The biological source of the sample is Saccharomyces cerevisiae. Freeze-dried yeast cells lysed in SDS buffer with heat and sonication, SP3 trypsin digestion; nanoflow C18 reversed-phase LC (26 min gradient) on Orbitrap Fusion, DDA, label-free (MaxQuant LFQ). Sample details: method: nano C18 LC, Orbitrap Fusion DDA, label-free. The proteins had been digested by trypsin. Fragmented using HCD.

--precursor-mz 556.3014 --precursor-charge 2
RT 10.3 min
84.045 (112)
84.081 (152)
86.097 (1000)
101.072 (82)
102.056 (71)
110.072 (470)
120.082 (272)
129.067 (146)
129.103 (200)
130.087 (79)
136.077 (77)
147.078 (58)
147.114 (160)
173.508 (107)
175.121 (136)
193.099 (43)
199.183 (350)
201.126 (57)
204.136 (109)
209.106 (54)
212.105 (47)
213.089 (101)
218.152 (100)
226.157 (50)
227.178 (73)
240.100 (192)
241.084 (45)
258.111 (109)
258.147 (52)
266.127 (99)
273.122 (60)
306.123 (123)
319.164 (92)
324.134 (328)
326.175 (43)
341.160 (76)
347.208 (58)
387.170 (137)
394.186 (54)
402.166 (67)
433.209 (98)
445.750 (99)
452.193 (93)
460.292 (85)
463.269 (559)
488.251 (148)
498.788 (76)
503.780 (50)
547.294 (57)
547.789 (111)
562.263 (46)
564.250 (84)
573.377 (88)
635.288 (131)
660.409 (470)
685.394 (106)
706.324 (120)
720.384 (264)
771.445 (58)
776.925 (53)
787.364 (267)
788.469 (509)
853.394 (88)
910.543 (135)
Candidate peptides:
* DAHQSLLATR [99%]
Calculated monoisotopic mass: 1110.5782 Da; Precursor error: +9.1 ppm; Explained intensity: 55%; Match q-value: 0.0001; Measured neutral mass: 1110.588 Da; Order taken from the database: A8-T9
What each peak is:
84.045 (112) (imm Q-NH3)
84.081 (152) (n/a)
86.097 (1000) (imm L/I)
101.072 (82) (imm Q)
102.056 (71) (n/a)
110.072 (470) (imm H)
120.082 (272) (n/a)
129.067 (146) (n/a)
129.103 (200) (n/a)
130.087 (79) (n/a)
136.077 (77) (n/a)
147.078 (58) (n/a)
147.114 (160) (n/a)
173.508 (107) (n/a)
175.121 (136) (y1)
193.099 (43) (n/a)
199.183 (350) (int(LL-CO))
201.126 (57) (int(SL))
204.136 (109) (n/a)
209.106 (54) (int(AH))
212.105 (47) (n/a)
213.089 (101) (n/a)
218.152 (100) (n/a)
226.157 (50) (n/a)
227.178 (73) (int(LL))
240.100 (192) (n/a)
241.084 (45) (n/a)
258.111 (109) (n/a)
258.147 (52) (n/a)
266.127 (99) (int(HQ))
273.122 (60) (n/a)
306.123 (123) (b3-H2O)
319.164 (92) (n/a)
324.134 (328) (b3)
326.175 (43) (n/a)
341.160 (76) (n/a)
347.208 (58) (y3)
387.170 (137) (n/a)
394.186 (54) (n/a)
402.166 (67) (n/a)
433.209 (98) (n/a)
445.750 (99) (n/a)
452.193 (93) (b4)
460.292 (85) (y4)
463.269 (559) (y8++)
488.251 (148) (n/a)
498.788 (76) (y9++)
503.780 (50) (n/a)
547.294 (57) (prec-H2O++)
547.789 (111) (prec-NH3++)
562.263 (46) (n/a)
564.250 (84) (n/a)
573.377 (88) (y5)
635.288 (131) (b6-NH3)
660.409 (470) (y6)
685.394 (106) (n/a)
706.324 (120) (n/a)
720.384 (264) (n/a)
771.445 (58) (y7-NH3)
776.925 (53) (n/a)
787.364 (267) (n/a)
788.469 (509) (y7)
853.394 (88) (n/a)
910.543 (135) (n/a)